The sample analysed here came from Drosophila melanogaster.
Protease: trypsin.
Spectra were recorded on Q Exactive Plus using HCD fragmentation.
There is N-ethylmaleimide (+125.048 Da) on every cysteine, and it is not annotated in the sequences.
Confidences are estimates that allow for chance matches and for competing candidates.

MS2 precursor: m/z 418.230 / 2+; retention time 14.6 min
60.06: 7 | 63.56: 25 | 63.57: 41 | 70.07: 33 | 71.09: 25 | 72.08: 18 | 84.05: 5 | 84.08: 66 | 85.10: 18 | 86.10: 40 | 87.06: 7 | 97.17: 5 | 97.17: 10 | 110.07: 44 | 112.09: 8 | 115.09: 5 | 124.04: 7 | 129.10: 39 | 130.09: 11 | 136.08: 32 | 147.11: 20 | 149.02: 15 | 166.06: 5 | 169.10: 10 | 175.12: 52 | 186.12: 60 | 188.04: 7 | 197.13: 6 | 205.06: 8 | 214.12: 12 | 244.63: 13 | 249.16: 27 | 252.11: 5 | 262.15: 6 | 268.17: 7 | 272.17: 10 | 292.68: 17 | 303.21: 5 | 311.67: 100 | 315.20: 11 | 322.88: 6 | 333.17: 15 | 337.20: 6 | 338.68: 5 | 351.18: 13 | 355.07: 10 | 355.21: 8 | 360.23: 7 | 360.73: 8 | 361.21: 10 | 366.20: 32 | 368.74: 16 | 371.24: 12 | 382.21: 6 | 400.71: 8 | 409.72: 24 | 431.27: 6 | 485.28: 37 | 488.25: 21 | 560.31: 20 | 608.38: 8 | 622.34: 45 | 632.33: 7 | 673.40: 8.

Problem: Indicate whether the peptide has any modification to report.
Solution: Modifications to report: none.

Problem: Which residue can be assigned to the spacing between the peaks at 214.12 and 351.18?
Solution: A residue mass of 137.06, that of histidine (H), matches the observed gap of 137.06.

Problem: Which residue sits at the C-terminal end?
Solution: Arginine (R)

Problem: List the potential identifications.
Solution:
* NVHNVPR: 99%

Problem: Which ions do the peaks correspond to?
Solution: imm(P) = 70.07 | imm(V) = 72.08 | a1 = 87.06 | imm(H) = 110.07 | imm(R-NH3) = 112.09 | y1 = 175.12 | a2 = 186.12 | internal VP = 197.13 | b2 = 214.12 | internal HN = 252.11 | y2 = 272.17 | y5²⁺ = 311.67 | b3-H2O = 333.17 | b3 = 351.18 | y6²⁺ = 361.21 | y3 = 371.24 | p-NH3²⁺ = 409.72 | y4 = 485.28 | y5 = 622.34

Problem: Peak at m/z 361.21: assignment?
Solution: The peak at m/z 361.21 is the ion y6²⁺, which here means the last 6 residues (VHNVPR), charge 2+.

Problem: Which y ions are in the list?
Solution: y1, y2, y3, y4, y5 and y6.

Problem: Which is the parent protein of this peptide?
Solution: Smr domain-containing protein (Dmel\CG7139, Q9XZ11), residues 227 to 233.

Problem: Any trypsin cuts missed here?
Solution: None.